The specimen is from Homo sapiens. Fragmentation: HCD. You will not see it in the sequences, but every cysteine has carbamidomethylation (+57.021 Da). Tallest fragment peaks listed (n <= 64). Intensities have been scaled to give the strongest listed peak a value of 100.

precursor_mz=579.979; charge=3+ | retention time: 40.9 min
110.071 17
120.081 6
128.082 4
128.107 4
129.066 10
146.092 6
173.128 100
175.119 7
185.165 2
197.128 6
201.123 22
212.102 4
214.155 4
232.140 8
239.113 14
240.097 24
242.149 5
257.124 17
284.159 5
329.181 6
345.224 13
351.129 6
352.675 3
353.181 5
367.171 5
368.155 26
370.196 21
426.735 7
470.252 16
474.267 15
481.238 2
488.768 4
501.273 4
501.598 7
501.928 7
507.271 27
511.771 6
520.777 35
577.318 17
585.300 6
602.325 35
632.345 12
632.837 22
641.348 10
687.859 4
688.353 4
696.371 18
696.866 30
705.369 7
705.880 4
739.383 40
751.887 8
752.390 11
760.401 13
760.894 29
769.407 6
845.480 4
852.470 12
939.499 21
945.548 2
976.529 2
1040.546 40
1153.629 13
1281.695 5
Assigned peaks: {"175.119": "y1 +R", "232.140": "y2 +G", "345.224": "y3 +L", "474.267": "y4 +E", "602.325": "y5 +Q", "739.383": "y6 +H", "370.196": "y6^2+", "852.470": "y7 +L", "426.735": "y7^2+", "939.499": "y8 +S", "470.252": "y8^2+", "1040.546": "y9 +T", "520.777": "y9^2+", "1153.629": "y10 +I", "577.318": "y10^2+", "1281.695": "y11 +Q", "641.348": "y11^2+", "769.407": "y13^2+ +QQ", "201.123": "b2 +SL", "329.181": "b3 +Q", "585.300": "b5 +QQ", "632.837": "b11^2+", "511.771": "y9-H2O^2+", "632.345": "y11-H2O^2+", "696.371": "y12-H2O^2+", "696.866": "y12-NH3^2+", "760.401": "y13-H2O^2+", "760.894": "y13-NH3^2+", "688.353": "b12-H2O^2+", "173.128": "a2", "214.155": "internal LQ-CO", "242.149": "internal LQ", "257.124": "internal QQ", "110.071": "Imm-H"}
Putative peptide: SLQQQITSLHQELGR
Probability correct: 99%
Competing matches: n/a
Calculated monoisotopic mass: 1736.9169 Da
Precursor neutral mass: 1736.915 Da